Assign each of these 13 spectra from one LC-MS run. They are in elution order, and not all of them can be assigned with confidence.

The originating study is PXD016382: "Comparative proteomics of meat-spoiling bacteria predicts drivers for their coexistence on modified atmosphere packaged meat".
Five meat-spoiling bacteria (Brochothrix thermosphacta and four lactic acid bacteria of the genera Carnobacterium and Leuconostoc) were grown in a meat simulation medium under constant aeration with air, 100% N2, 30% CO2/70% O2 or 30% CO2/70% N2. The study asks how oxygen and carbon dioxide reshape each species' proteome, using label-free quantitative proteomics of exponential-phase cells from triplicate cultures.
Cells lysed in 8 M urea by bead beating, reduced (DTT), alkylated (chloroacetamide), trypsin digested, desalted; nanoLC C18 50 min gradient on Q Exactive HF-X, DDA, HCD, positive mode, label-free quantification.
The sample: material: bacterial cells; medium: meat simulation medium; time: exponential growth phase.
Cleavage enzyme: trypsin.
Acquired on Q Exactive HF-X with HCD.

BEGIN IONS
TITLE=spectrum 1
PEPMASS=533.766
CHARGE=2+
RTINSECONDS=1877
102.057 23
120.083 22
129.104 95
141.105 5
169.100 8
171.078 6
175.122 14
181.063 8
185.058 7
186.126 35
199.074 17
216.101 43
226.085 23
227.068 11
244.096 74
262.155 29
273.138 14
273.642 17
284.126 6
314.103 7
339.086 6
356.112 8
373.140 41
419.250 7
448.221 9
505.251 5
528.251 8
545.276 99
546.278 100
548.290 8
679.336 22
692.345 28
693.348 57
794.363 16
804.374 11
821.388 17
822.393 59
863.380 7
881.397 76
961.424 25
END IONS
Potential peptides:
#1 GKSDMEIMR, very likely, 90%
Calculated monoisotopic mass: 1065.4947 Da; Measured neutral mass: 1065.517 Da
Labelled peaks: 102.057 -> Imm-E, 169.100 -> b2-17, 175.122 -> y1, 186.126 -> b2, 419.250 -> y3, 505.251 -> y8(2+), 548.290 -> y4, 679.336 -> y5, 794.363 -> y6, 863.380 -> y7-18, 881.397 -> y7

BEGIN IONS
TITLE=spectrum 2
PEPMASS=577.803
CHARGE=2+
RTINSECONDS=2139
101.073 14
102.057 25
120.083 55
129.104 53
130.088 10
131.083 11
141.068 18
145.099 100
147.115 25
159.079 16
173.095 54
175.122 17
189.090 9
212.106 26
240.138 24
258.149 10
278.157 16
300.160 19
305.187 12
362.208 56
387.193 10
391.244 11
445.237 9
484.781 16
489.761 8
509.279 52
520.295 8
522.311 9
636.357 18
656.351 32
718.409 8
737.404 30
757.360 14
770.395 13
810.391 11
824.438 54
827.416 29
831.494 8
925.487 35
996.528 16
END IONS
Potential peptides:
#1 GTATSTNSFIR, near certain, 99%
Calculated monoisotopic mass: 1153.5728 Da; Measured neutral mass: 1153.591 Da
Labelled peaks: 120.083 -> Imm-F, 131.083 -> a2, 141.068 -> b2-18, 159.079 -> b2, 175.122 -> y1, 212.106 -> b3-18, 489.761 -> y9-18(2+), 522.311 -> y4, 636.357 -> y5, 737.404 -> y6, 824.438 -> y7, 925.487 -> y8, 996.528 -> y9
Another precursor seems to contribute: TAEKEESEGNFFGGTK, charge 3, m/z 577.61; its peaks: 147.115 -> y1, 173.095 -> b2, 305.187 -> y3, 362.208 -> y4, 509.279 -> y5, 656.351 -> y6, 770.395 -> y7, 827.416 -> y8

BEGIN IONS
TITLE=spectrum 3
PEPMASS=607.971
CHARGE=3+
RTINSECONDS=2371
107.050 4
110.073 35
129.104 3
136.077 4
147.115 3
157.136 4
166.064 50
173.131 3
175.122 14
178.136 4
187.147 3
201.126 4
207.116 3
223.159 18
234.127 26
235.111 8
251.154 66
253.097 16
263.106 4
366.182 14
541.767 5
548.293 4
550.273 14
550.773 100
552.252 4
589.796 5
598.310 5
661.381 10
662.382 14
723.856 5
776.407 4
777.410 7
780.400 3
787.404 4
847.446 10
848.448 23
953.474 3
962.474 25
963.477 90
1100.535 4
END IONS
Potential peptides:
#1 DFIAEHKDGLGEYAEK, toss-up, 60%
Measured neutral mass: 1820.891 Da
Labelled peaks: 110.073 -> Imm-H, 136.077 -> Imm-Y, 147.115 -> y1, 235.111 -> a2, 263.106 -> b2, 723.856 -> y13(2+), 780.400 -> y14(2+)

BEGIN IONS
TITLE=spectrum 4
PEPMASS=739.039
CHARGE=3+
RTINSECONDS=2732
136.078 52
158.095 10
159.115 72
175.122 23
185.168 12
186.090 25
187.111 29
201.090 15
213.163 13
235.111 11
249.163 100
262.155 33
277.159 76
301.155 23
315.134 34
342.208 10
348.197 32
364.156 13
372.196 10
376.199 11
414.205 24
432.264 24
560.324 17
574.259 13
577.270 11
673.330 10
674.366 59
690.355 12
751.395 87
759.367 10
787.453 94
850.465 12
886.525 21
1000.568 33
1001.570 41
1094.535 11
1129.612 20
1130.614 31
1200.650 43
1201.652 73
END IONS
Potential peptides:
#1 SVNAEVVSSTFDEVPENHVR, very likely, 90%
Calculated monoisotopic mass: 2214.0553 Da; Measured neutral mass: 2214.095 Da
Labelled peaks: 158.095 -> y1-17, 159.115 -> a2, 175.122 -> y1, 187.111 -> b2, 301.155 -> b3, 315.134 -> int. NAE, 364.156 -> int. TFD, 372.196 -> b4, 376.199 -> y6(2+), 414.205 -> int. VNAE, 751.395 -> y6, 850.465 -> y7, 1094.535 -> y9
Another precursor seems to contribute: IYAENVLNQGISR, charge 2, m/z 738.91; its peaks: 262.155 -> y2, 277.159 -> b2, 348.197 -> b3, 432.264 -> y4, 560.324 -> y5, 674.366 -> y6, 690.355 -> b6, 787.453 -> y7, 886.525 -> y8, 1000.568 -> y9, 1129.612 -> y10, 1200.650 -> y11

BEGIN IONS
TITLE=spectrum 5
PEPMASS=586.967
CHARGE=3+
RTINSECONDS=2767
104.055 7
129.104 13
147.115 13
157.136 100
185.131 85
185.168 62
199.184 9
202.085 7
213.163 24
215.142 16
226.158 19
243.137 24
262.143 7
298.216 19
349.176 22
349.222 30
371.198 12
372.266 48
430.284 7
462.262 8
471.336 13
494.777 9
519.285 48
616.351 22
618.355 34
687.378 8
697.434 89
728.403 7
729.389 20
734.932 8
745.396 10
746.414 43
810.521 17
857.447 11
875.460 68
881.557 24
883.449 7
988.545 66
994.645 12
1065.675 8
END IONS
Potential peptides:
#1 TNHVGFIGGMEGEVVGR, very likely, 90%
Calculated monoisotopic mass: 1757.8519 Da; Measured neutral mass: 1757.879 Da
Labelled peaks: 104.055 -> Imm-M, 430.284 -> y4, 616.351 -> y6, 745.396 -> y7, 883.449 -> b9

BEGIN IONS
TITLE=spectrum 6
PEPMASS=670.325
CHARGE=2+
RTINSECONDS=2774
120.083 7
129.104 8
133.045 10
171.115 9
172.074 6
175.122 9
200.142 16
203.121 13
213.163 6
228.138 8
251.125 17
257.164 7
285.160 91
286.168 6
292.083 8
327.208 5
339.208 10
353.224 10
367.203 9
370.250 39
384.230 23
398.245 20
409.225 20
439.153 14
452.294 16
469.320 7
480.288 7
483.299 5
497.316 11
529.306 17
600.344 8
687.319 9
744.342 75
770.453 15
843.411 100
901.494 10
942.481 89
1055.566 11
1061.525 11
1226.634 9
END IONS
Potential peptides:
#1 FMC[+57.0215]MVAAPEGVK, very likely, 90%
Calculated monoisotopic mass: 1338.6134 Da; Measured neutral mass: 1338.635 Da
Labelled peaks: 120.083 -> Imm-F, 129.104 -> y1-18, 133.045 -> Imm-C(cam), 251.125 -> a2, 439.153 -> b3, 529.306 -> y5, 600.344 -> y6, 770.453 -> y8, 901.494 -> y9, 1061.525 -> y10
Another precursor seems to contribute: IGNIVVGYDYAR, charge 2, m/z 670.36; its peaks: 171.115 -> b2, 175.122 -> y1, 285.160 -> b3, 398.245 -> b4, 409.225 -> y3, 497.316 -> b5, 687.319 -> y5, 744.342 -> y6, 843.411 -> y7, 942.481 -> y8, 1055.566 -> y9, 1226.634 -> y11

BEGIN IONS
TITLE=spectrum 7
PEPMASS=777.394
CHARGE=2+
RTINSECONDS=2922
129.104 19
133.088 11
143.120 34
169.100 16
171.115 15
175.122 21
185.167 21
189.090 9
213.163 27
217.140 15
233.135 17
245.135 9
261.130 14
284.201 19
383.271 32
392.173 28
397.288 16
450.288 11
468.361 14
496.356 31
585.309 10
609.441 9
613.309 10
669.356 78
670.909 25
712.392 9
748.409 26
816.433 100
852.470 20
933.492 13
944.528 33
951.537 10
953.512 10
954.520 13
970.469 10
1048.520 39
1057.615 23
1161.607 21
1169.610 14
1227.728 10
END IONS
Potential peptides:
#1 DTPASQELFDKFR, near certain, 99%
Calculated monoisotopic mass: 1552.7522 Da; Measured neutral mass: 1552.773 Da
Labelled peaks: 175.122 -> y1, 189.090 -> a2, 450.288 -> y3, 585.309 -> y9(2+), 669.356 -> y11(2+), 712.392 -> y5, 954.520 -> y7, 1169.610 -> y9

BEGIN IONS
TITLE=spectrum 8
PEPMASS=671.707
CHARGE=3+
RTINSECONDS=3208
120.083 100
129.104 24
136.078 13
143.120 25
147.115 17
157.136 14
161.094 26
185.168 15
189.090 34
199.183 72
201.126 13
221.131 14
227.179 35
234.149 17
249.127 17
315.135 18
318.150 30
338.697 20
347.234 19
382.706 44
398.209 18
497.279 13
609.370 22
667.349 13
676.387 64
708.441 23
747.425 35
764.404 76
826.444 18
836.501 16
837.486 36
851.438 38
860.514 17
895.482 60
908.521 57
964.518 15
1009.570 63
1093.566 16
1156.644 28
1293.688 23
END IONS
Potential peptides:
#1 AQDILINQDAAIAPIYQR, toss-up, 60%
Measured neutral mass: 2012.099 Da
Labelled peaks: 136.078 -> Imm-Y, 315.135 -> b3, 338.697 -> y5(2+), 676.387 -> y5, 747.425 -> y6, 860.514 -> y7

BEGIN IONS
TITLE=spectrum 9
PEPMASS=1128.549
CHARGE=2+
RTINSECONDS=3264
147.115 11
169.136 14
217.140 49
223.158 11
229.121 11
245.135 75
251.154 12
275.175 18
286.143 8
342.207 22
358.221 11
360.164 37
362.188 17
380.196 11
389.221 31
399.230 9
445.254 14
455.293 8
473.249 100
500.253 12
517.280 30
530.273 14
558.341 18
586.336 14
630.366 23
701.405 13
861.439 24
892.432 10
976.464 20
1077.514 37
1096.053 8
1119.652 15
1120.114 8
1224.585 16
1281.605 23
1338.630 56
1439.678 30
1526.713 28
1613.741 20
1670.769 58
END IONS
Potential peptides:
#1 IMLDIGSSTGGFTDC[+57.0215]ALQNGAK, near certain, 99%
Calculated monoisotopic mass: 2255.0562 Da; Measured neutral mass: 2255.083 Da
Labelled peaks: 147.115 -> y1, 217.140 -> a2, 229.121 -> int. LD, 245.135 -> b2, 275.175 -> y3, 286.143 -> int. DIG, 342.207 -> int. LDI, 358.221 -> b3, 360.164 -> int. MLD, 389.221 -> y4, 399.230 -> int. LDIG, 445.254 -> a4, 473.249 -> b4, 500.253 -> y5-17, 517.280 -> y5, 558.341 -> a5, 586.336 -> b5, 630.366 -> y6, 701.405 -> y7, 861.439 -> y8, 892.432 -> y18(2+), 976.464 -> y9, 1077.514 -> y10, 1224.585 -> y11, 1281.605 -> y12, 1338.630 -> y13, 1439.678 -> y14, 1526.713 -> y15, 1613.741 -> y16, 1670.769 -> y17

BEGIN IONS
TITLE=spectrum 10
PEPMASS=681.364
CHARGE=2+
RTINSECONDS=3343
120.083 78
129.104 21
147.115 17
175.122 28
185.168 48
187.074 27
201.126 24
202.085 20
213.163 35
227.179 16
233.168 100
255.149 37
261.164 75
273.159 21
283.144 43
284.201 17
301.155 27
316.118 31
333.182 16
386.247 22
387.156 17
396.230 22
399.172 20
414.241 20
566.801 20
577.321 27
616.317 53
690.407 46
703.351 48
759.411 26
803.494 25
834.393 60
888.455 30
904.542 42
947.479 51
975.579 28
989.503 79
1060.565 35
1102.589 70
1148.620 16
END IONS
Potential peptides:
#1 ADEAATILAVTMR, very likely, 90%
Calculated monoisotopic mass: 1360.7021 Da; Measured neutral mass: 1360.713 Da
Labelled peaks: 175.122 -> y1, 187.074 -> b2, 316.118 -> b3, 387.156 -> b4, 577.321 -> y5, 690.407 -> y6, 803.494 -> y7, 904.542 -> y8, 975.579 -> y9
Another precursor seems to contribute: GGSVLLMSPWDAK, charge 2, m/z 680.85; its peaks: 147.115 -> y1, 202.085 -> b3, 301.155 -> b4, 333.182 -> y3, 414.241 -> b5, 616.317 -> y5, 703.351 -> y6, 834.393 -> y7, 947.479 -> y8, 1060.565 -> y9

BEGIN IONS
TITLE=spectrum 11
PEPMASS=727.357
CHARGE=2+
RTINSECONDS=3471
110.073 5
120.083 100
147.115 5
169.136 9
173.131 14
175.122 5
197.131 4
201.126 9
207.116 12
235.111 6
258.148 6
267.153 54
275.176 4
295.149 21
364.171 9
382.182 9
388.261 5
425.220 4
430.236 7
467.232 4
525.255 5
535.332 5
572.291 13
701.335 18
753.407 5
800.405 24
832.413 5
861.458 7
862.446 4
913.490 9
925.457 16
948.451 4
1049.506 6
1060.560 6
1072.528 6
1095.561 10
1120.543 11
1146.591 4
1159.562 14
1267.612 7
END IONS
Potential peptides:
#1 FFSFGDAM[+15.9949]FLQK, near certain, 99%
Calculated monoisotopic mass: 1452.6748 Da; Measured neutral mass: 1452.699 Da
Labelled peaks: 120.083 -> Imm-F, 147.115 -> y1, 207.116 -> int. FS-28, 235.111 -> int. FS, 258.148 -> y2-17, 267.153 -> a2, 275.176 -> y2, 295.149 -> b2, 364.171 -> b3-18, 382.182 -> b3, 388.261 -> y3, 535.332 -> y4, 753.407 -> y6, 861.458 -> y8-64, 925.457 -> y8, 1072.528 -> y9, 1095.561 -> y10-64, 1159.562 -> y10
Another precursor seems to contribute: SELHPEINEAFIVEFYSR, charge 3, m/z 727.37; its peaks: 175.122 -> y1, 425.220 -> y3, 467.232 -> b4, 572.291 -> y4, 701.335 -> y5, 800.405 -> y6, 913.490 -> y7, 1049.506 -> b9, 1060.560 -> y8, 1120.543 -> b10, 1267.612 -> b11

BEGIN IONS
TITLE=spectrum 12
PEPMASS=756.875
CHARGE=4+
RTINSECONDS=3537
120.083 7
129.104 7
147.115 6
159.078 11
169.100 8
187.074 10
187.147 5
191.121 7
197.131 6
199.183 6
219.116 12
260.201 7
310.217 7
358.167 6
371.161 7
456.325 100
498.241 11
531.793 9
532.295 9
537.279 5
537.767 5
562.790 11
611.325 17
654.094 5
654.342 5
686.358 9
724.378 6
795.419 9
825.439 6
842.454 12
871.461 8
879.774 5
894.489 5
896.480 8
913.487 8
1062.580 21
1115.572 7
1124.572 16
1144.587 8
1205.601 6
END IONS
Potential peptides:
#1 DATTLDELMEQLEEKYPDAPKEETTK, toss-up, 60%
Measured neutral mass: 3023.471 Da
Labelled peaks: 147.115 -> y1, 159.078 -> a2, 187.074 -> b2, 371.161 -> b4-18, 1115.572 -> y10

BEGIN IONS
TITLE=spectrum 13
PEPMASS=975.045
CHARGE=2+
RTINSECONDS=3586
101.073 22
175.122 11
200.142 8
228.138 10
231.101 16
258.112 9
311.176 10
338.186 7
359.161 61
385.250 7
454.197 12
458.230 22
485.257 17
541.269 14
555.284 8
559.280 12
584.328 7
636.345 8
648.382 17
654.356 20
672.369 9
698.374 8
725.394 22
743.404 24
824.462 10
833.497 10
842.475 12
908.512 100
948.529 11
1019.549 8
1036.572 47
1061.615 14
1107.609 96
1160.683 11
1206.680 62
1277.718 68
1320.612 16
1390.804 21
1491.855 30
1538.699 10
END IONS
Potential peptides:
#1 TEQVTLAVAQPLNVFYR, near certain, 99%
Calculated monoisotopic mass: 1948.0418 Da; Measured neutral mass: 1948.075 Da
Labelled peaks: 101.073 -> Imm-Q, 175.122 -> y1, 200.142 -> int. QV-28, 228.138 -> int. QV, 231.101 -> b2, 258.112 -> int. EQ, 338.186 -> y2, 359.161 -> b3, 385.250 -> int. VTLA, 458.230 -> b4, 485.257 -> y3, 541.269 -> b5-18, 559.280 -> b5, 584.328 -> y4, 654.356 -> b6-18, 672.369 -> b6, 698.374 -> y5, 725.394 -> b7-18, 743.404 -> b7, 824.462 -> b8-18, 842.475 -> b8, 908.512 -> y7, 1019.549 -> y8-17, 1036.572 -> y8, 1107.609 -> y9, 1206.680 -> y10, 1277.718 -> y11, 1390.804 -> y12, 1491.855 -> y13